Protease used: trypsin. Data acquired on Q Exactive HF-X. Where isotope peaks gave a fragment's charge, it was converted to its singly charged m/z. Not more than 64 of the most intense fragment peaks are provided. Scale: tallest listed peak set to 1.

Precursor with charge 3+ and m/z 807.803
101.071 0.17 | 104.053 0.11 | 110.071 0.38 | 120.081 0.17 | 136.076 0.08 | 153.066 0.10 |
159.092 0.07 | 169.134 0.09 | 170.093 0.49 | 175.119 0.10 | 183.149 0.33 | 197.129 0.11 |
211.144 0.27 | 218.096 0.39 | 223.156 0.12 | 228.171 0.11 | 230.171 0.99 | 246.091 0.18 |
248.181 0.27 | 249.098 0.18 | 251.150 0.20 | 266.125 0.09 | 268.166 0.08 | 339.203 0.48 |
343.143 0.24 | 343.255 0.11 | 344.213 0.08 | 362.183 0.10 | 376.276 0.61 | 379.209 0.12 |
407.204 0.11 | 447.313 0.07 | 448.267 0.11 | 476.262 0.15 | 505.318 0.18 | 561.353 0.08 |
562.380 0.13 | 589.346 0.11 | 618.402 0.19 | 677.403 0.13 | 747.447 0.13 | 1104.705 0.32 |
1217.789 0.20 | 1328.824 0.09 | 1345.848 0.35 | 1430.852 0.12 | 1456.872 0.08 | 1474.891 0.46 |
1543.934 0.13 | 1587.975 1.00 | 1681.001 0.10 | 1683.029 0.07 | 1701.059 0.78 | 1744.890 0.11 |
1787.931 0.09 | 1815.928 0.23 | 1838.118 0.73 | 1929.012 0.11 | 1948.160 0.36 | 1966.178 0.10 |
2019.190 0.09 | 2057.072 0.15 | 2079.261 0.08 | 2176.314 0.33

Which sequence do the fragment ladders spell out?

Given a precursor m/z of 807.803 and a charge of 3+, the neutral mass equals 2420.387 Da.

y fragments, read from the C-terminus, starting with one water and one proton (19.018):
y1 376.276: +357.258 = K(+229.16)
y2 505.318: +129.042 = E
y3 618.402: +113.084 = L/I
y4 747.447: +129.045 = E
y5 1104.705: +357.258 = K(+229.16)
y6 1217.789: +113.084 = L/I
y7 1345.848: +128.059 = Q
y8 1474.891: +129.043 = E
y9 1587.975: +113.084 = L/I
y10 1701.059: +113.084 = L/I
y11 1838.118: +137.059 = H
y12 1966.178: +128.060 = Q
y13 2079.261: +113.083 = L/I
y14 2176.314: +97.053 = P
Delta mass, final y ion to intact peptide (MH+): 245.08 = a gap, perhaps M + N

b series, read from the N-terminus, starting from a proton (1.007):
b2 246.091: +245.084 = a gap, perhaps M + N
b3 343.143: +97.052 = P

These singly charged ions give only part of the sequence: <245.084>PLQHLLEQLK[+229.1629]ELEK[+229.1629]. Leu and Ile weigh the same, so both are written L.

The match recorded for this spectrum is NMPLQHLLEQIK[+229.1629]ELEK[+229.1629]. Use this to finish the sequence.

NM weighs 245.083, for the gap of 245.084.
Total: 2420.387 Da calculated, 2420.387 Da from the precursor.

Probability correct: 0.99
Identified fragments:
101.071	immonium Q
104.053	immonium M
110.071	immonium H
183.149	internal PL-CO
211.144	internal PL
218.096	a2
223.156	internal HL-CO
230.171	intact tag
246.091	b2
251.150	internal HL
266.125	internal QH
339.203	internal PLQ
343.143	b3
376.276	y1
379.209	internal LQH
476.262	internal PLQH
505.318	y2
589.346	internal PLQHL
618.402	y3
747.447	y4
1104.705	y5
1217.789	y6
1328.824	y7-NH3
1345.848	y7
1456.872	y8-H2O
1474.891	y8
1587.975	y9
1701.059	y10
1838.118	y11
1948.160	y12-H2O
1966.178	y12
2079.261	y13
2176.314	y14